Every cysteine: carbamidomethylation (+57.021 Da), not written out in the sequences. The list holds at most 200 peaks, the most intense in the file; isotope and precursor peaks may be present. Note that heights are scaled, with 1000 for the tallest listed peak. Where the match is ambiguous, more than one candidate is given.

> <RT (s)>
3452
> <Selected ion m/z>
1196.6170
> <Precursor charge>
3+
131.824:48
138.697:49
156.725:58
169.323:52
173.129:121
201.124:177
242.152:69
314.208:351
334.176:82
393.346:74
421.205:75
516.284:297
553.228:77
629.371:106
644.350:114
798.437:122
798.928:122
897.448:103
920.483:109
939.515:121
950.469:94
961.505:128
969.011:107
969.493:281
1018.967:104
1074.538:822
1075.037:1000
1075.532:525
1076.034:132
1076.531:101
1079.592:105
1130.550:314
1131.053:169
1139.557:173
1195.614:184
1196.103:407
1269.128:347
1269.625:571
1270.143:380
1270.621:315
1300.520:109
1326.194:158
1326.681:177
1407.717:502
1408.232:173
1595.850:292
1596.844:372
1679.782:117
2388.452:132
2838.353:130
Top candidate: SIIYGLQYLFLEPNPEDPLNKEAAEVLQNNR
Reliability: uncertain
Other candidates: none
Precursor neutral mass: 3586.829 Da
Fragment annotation:
mz,ion
644.35,y5
1595.85,y14
798.44,y14 2+
1074.54,y19 2+
1269.13,y22 2+
201.12,b2
314.21,b3
1130.55,y20-NH3 2+
516.28,b5-H2O
629.37,b6-H2O
920.48,b8-H2O
173.13,a2
242.15,internal LQ
334.18,internal IYG
553.23,internal PNPED
1075.04,y19 2+ isotope
1075.53,y19 2+ 2nd isotope
1076.03,y19 2+ 3rd isotope
1131.05,y20-NH3 2+ isotope
1269.63,y22 2+ isotope
1596.84,y14 isotope

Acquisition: Species: Homo sapiens. The fragmentation method was HCD.